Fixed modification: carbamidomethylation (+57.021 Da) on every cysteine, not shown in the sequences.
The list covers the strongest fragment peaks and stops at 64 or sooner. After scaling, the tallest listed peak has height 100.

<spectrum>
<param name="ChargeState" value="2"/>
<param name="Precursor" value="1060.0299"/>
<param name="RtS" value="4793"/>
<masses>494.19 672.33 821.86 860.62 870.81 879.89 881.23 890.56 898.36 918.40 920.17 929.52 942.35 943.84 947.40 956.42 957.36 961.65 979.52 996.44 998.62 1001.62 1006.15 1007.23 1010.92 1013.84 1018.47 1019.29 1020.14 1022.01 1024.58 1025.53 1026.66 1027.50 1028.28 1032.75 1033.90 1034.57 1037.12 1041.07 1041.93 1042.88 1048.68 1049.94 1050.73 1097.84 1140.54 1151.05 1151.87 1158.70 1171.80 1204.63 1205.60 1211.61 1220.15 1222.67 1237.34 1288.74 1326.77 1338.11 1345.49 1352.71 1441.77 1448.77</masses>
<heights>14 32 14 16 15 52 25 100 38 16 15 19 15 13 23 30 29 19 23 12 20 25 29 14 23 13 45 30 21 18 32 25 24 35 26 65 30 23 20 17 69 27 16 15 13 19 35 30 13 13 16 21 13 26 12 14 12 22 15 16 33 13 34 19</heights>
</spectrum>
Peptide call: (pyro)-QDLPGALDDAAITESLELHK (0.90)
PTMs: cyclisation to pyroglutamate on the N-terminus | Calculated monoisotopic mass: 2118.0481 Da | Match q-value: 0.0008 | Residues whose order the peaks leave open: Q1-L3, P4-G5, A6-L7, A11-I12, T13-K20
Annotation:
494.19 → b5
890.56 → y17++
956.42 → y8
979.52 → b10
1140.54 → y10
1211.61 → y11
1326.77 → y12
1441.77 → y13

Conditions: Enzymatic digestion was performed using trypsin. The method of fragmentation was CID. The fragment scans are low resolution (about ±0.5 m/z).